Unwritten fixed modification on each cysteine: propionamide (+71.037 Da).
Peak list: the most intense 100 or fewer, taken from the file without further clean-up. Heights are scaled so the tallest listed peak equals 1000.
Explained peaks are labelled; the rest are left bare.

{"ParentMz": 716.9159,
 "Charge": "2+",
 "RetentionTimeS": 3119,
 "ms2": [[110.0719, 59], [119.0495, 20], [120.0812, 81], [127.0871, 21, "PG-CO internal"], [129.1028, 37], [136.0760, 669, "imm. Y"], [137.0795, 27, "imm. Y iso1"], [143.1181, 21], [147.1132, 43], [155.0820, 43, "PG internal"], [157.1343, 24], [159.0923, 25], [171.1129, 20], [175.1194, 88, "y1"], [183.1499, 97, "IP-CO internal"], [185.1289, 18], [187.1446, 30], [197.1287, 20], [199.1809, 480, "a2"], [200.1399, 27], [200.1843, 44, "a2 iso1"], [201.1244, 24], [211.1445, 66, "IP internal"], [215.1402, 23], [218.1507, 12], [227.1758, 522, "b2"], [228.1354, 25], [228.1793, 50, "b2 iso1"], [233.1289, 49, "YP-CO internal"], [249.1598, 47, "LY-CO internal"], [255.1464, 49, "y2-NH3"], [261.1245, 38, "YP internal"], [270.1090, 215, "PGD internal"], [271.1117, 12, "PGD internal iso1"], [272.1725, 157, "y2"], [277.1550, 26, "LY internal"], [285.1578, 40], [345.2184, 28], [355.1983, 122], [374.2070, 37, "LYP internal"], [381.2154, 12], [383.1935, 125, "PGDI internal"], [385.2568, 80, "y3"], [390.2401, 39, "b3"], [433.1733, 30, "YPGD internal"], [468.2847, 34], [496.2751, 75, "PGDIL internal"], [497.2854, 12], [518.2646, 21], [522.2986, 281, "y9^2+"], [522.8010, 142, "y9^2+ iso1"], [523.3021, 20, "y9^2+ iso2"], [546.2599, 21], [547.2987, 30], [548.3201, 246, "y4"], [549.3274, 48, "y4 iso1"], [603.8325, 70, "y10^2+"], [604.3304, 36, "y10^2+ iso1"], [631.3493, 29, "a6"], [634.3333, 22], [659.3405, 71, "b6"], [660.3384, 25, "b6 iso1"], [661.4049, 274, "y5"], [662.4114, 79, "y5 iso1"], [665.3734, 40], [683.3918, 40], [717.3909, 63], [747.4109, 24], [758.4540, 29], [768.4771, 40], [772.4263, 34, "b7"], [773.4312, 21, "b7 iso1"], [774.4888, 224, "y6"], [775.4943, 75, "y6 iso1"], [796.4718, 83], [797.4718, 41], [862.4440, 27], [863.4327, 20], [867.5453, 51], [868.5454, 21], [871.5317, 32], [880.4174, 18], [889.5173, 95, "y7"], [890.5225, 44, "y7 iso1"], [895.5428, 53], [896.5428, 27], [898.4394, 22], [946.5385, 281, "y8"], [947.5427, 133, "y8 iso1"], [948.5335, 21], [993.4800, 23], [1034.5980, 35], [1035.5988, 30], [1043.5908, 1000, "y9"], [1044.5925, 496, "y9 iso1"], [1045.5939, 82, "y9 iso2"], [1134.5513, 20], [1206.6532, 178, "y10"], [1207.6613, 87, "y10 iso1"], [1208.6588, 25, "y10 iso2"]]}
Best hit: LLYPGDILYIPR, 99%
Monoisotopic mass: 1431.8126 Da | Precursor mass error: +3.3 ppm | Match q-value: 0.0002 | Precursor neutral mass: 1431.817 Da | Residues the ladder does not order: none

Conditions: enzyme=trypsin. Analysis was carried out on Q Exactive.